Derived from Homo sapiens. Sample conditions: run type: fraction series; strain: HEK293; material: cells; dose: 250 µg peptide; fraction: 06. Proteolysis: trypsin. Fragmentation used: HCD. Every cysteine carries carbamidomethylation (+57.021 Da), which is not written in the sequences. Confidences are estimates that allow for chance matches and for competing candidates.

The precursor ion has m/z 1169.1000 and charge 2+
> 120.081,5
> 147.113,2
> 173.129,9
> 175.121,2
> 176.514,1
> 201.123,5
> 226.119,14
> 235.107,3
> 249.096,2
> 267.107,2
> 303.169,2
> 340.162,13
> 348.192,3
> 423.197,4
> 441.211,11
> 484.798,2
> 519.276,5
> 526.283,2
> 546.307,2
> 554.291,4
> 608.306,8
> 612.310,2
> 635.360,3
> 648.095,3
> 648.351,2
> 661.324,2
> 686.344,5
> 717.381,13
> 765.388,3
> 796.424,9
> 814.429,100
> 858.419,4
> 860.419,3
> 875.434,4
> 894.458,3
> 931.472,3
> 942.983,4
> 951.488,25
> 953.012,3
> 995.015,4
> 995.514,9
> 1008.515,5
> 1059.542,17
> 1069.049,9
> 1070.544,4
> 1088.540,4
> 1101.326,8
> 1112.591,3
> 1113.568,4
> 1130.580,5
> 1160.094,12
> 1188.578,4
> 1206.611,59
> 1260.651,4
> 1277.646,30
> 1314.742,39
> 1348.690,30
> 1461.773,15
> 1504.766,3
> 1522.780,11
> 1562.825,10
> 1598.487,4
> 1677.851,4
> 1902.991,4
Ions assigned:
147.113	y1
519.276	y5
717.381	y7
814.429	y8
951.488	y9
1008.515	y10
1206.611	y12
1277.646	y13
1348.690	y14
1461.773	y15
1562.825	y16
995.015	y20 2+
201.123	b2
348.192	b3
875.434	b8
1059.542	b10
1130.580	b11
1522.780	b15
796.424	y8-H2O
894.458	y18-NH3 2+
942.983	y19-NH3 2+
1112.591	b11-H2O
1113.568	b11-NH3
1504.766	b15-H2O
173.129	a2
1160.094	parent-NH3 2+
226.119	internal PQ
235.107	internal FS
340.162	internal PQN
441.211	internal PQNT
554.291	internal PQNTL
120.081	imm. F
995.514	y20 2+ 13C
Candidate peptides:
#1 SLFSPQNTLAAPTGHPPTSGVEK picked at isotope +1 | very likely, 90%
Molecular formula: C103H162N28O34
Protein: Regulation of nuclear pre-mRNA domain-containing protein 2 (RPRD2, Q5VT52)
Species: Homo sapiens
Precursor neutral mass: 2336.185 Da (M+1 peak)
Stretches of unproven order: S1-L2, S4-N7, P12-T13, P17-T18, S19-E22